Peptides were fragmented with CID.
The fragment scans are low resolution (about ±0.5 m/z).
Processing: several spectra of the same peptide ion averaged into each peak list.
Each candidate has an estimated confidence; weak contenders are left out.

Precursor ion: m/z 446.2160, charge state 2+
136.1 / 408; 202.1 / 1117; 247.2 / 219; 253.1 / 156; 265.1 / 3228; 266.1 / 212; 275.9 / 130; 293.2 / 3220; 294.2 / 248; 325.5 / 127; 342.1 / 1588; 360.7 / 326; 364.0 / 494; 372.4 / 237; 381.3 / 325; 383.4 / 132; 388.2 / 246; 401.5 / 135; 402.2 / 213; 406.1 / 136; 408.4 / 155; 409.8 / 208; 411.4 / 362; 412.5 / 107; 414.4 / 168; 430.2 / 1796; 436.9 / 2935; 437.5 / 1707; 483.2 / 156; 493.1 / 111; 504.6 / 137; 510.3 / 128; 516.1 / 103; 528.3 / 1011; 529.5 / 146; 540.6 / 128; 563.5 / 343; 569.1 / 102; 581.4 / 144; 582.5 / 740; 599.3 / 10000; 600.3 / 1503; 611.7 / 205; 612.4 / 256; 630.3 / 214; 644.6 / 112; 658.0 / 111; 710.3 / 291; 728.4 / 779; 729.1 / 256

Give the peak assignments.
y3 381.3, y4 528.3, y5 599.3, y6 728.4, b2 293.2, y6-H2O 710.3, a2 265.1, a5 630.3, prec-H2O(2+) 436.9, y5 13C 600.3

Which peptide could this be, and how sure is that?
YEAFFSK [99%]